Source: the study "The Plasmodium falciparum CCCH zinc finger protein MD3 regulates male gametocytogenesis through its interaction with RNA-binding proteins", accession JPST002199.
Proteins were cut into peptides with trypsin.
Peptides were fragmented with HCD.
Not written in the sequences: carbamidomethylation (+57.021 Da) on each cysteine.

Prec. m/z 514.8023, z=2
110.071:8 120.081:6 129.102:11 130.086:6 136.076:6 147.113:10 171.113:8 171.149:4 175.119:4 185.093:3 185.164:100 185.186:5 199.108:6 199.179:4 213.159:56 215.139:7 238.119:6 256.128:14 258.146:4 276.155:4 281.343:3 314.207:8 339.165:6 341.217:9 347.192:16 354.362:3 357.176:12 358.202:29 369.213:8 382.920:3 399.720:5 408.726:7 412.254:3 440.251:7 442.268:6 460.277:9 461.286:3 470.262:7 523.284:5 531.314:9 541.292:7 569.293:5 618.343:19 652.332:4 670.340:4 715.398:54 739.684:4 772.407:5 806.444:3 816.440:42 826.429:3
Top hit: VITPSAIAEK
Certainty: confident, 99%
Theoretical neutral mass: 1027.5914 Da; Mass error: -1.3 ppm; Explained intensity: 82%; Cleavages seen: 8 of 9; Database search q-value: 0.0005; Residues the ladder does not order: V1-I2
Matched peaks: [(185.16, "a2"), (213.16, "b2"), (715.40, "y7"), (816.44, "y8"), (358.20, "y7^2"), (618.34, "y6"), (347.19, "y3"), (256.13, "int. PSA"), (357.18, "int. TPSA"), (129.10, "y1-H2O"), (147.11, "y1"), (460.28, "y4"), (531.31, "y5"), (369.21, "int. PSAI"), (171.11, "int. TP-CO"), (314.21, "b3"), (215.14, "int. IT"), (440.25, "int. PSAIA"), (408.73, "y8^2"), (199.11, "int. TP"), (238.12, "int. PSA-H2O"), (442.27, "y4-H2O"), (130.09, "y1-NH3"), (569.29, "int. PSAIAE"), (399.72, "y8-H2O^2"), (276.16, "y2"), (258.15, "y2-H2O"), (461.29, "y4+i"), (185.09, "int. PS")]